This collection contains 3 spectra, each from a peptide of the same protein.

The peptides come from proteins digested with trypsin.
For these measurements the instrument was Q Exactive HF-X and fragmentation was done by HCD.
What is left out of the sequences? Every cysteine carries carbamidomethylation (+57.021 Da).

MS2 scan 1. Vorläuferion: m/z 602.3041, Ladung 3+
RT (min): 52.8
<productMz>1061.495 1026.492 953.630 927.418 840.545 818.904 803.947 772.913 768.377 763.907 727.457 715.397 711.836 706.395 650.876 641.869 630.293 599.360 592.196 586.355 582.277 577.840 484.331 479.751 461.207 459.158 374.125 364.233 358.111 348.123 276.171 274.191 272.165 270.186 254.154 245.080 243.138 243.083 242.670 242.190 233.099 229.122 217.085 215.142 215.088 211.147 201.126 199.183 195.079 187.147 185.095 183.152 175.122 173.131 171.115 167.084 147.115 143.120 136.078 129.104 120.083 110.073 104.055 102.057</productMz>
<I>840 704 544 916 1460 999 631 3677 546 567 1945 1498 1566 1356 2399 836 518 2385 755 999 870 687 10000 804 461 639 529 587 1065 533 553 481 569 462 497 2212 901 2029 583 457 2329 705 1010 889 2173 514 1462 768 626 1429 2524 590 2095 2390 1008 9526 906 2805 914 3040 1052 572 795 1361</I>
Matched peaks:
ion	m/z
a1	102.057
Imm-M	104.055
y1	175.122
PI-CO internal	183.152
PI internal	211.147
DE-CO internal	217.085
a2	233.099
LK internal	242.190
y4++	242.670
b2-H2O	243.083
DE internal	245.080
y2	274.191
a3	348.123
b3-H2O	358.111
y6++	364.233
DEE internal	374.125
EW[Dioxidation]L internal	461.207
y4	484.331
y9-NH3++	577.840
y9++	586.355
DEEW[Dioxidation] internal	592.196
y5	599.360
y10-H2O++	641.869
y10++	650.876
y11-H2O++	706.395
y11++	715.397
y6	727.457
y12-H2O++	763.907
y12++	772.913
y7	840.545
y8	953.630
Suggested sequence: EMDEEW[Dioxidation]LLKDPIVR
Probability correct: 90%

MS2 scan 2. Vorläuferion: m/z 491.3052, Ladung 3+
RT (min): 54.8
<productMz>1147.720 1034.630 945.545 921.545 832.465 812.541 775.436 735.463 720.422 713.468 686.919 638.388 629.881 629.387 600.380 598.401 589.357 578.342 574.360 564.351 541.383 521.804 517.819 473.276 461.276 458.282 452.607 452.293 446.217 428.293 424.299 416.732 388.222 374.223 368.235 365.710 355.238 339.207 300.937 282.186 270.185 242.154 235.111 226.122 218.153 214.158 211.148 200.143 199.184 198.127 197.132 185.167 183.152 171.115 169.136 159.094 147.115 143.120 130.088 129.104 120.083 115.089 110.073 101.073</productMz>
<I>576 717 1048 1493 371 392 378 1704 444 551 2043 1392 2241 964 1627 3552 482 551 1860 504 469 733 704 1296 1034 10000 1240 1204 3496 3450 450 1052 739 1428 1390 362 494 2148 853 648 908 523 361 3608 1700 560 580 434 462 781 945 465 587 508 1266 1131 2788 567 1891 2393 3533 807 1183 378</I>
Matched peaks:
ion	m/z
Imm-Q	101.073
Imm-H	110.073
y1-H2O	129.104
y1-NH3	130.088
y1	147.115
Imm-W	159.094
a2	169.136
b2	197.132
y2-H2O	200.143
y2	218.153
PLA internal	282.186
PQL internal	339.207
QLI internal	355.238
y7++	368.235
y4	428.293
PQLI internal	452.293
y12+++	458.282
y8++	461.276
y9++	517.819
y5	541.383
y10++	574.360
y6	598.401
y11-NH3++	629.881
y11++	638.388
y12++	686.919
b6-NH3	720.422
y7	735.463
PQLIWH internal	775.436
y8	921.545
y9	1034.630
y10	1147.720
Suggested sequence: VPQLIWHGLPLAK
Probability correct: 99%

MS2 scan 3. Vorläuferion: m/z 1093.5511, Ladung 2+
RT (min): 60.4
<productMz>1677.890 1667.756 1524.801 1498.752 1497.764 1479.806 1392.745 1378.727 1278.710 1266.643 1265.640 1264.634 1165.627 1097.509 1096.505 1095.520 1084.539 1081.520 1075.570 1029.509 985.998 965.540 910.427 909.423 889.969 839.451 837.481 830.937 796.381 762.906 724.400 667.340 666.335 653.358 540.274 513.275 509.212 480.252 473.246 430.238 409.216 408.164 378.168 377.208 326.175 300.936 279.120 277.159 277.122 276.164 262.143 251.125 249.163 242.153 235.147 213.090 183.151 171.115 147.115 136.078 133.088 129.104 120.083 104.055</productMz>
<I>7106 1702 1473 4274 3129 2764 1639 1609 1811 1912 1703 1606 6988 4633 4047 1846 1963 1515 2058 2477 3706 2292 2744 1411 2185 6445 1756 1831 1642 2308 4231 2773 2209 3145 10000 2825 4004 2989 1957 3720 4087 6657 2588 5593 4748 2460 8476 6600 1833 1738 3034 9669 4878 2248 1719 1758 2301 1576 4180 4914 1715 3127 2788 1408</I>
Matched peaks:
ion	m/z
Imm-M	104.055
Imm-F	120.083
y1-H2O	129.104
Imm-Y	136.078
y1	147.115
QI internal	242.153
IY-CO internal	249.163
a2	251.125
FE internal	277.122
IY internal	277.159
b2	279.120
y3	377.208
FET internal	378.168
b3	408.164
b4	509.212
PTSNI internal	513.275
y4	540.274
y5	653.358
y6	724.400
y15-NH3++	830.937
y7	837.481
y15++	839.451
y16++	889.969
y8	965.540
prec-H2O++	1084.539
y10	1165.627
y11	1278.710
y12	1392.745
y13	1479.806
y15	1677.890
Suggested sequence: MFETPTSNIAEQIAIYTEK
Probability correct: 99%

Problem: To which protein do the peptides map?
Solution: Pyruvate dehydrogenase E1 component subunit alpha (pdhA, A0A1D2LH44, Brochothrix thermosphacta).

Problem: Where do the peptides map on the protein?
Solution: VPQLIWHGLPLAK (108-120), EMDEEWLLKDPIVR (288-301), MFETPTSNIAEQIAIYTEK (350-368).

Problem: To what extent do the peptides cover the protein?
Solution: 46 of its 371 residues (12%).